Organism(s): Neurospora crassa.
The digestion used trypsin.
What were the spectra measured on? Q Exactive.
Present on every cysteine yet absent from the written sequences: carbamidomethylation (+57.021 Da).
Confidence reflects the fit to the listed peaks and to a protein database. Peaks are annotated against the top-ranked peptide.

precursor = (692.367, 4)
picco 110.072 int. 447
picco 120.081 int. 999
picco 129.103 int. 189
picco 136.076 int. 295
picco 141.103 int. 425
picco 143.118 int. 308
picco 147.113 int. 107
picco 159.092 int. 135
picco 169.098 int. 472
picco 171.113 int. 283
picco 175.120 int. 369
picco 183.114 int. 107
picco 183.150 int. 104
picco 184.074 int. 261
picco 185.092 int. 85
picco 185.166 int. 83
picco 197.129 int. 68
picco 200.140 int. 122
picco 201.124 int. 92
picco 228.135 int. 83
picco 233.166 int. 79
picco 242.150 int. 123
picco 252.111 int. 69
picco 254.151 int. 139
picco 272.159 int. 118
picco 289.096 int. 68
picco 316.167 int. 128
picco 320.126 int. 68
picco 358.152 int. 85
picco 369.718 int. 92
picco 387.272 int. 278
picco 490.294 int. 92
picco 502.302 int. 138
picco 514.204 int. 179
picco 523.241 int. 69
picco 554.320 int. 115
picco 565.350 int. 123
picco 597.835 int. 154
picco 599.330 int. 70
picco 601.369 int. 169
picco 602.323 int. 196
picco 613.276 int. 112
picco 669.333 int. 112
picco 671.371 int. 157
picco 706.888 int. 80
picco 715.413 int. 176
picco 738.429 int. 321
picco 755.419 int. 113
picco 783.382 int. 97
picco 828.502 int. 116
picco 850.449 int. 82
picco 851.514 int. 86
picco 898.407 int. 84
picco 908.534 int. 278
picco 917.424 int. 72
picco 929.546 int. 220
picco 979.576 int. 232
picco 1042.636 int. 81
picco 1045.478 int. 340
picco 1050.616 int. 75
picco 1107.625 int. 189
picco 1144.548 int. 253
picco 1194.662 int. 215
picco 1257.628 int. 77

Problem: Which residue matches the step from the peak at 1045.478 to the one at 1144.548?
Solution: The gap amounts to 99.070; the matching residue is valine (V) at residue mass 99.068.

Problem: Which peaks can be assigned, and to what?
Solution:
- imm(H), 110.072
- imm(F), 120.081
- internal-PA-CO, 141.103
- internal-GL-CO, 143.118
- internal-PA, 169.098
- internal-GL, 171.113
- y1, 175.120
- internal-AGL, 242.150
- internal-HN, 252.111
- internal-PAF, 316.167
- b3, 320.126
- y6++, 369.718
- y3, 387.272
- y9++, 490.294
- y4, 502.302
- internal-HNFD, 514.204
- b9++, 523.241
- y11++, 554.320
- y12++, 597.835
- y5, 601.369
- b6, 669.333
- y13++, 671.371
- y14++, 706.888
- y6, 738.429
- y15++, 755.419
- b7, 783.382
- y7, 851.514
- y8, 908.534
- y9, 979.576
- b9, 1045.478
- y10, 1050.616
- y11, 1107.625
- b10, 1144.548
- y12, 1194.662
- b11, 1257.628

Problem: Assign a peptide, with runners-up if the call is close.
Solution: FGDIVHNFDVLPAFSGAAGLHVDLVR
Estimated confidence: 99%